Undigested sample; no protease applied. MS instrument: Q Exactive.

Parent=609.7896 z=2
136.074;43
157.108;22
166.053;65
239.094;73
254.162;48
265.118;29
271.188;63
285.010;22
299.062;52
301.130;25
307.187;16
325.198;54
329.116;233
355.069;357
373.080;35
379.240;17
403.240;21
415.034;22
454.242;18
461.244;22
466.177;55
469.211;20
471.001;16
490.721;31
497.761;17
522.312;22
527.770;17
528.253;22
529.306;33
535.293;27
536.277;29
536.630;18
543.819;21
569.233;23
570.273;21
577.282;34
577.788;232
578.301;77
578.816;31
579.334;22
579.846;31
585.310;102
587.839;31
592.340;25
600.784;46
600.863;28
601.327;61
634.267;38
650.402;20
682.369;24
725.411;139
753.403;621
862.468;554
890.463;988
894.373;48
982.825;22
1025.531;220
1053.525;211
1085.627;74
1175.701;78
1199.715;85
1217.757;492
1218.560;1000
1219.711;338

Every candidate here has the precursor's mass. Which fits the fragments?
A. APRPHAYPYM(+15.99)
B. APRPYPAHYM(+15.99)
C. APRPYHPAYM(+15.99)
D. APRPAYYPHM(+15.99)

(B)

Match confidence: 0.99
Matched peaks:
- Imm-Y, 136.074
- y1, 166.053
- y2-64, 265.118
- b3-18, 307.187
- b3, 325.198
- y2, 329.116
- y3, 466.177
- p-64(2+), 577.788
- b5, 585.310
- p-18(2+), 600.784
- y5, 634.267
- b6, 682.369
- a7, 725.411
- b7, 753.403
- a8, 862.468
- b8, 890.463
- y7, 894.373
- a9, 1025.531
- b9, 1053.525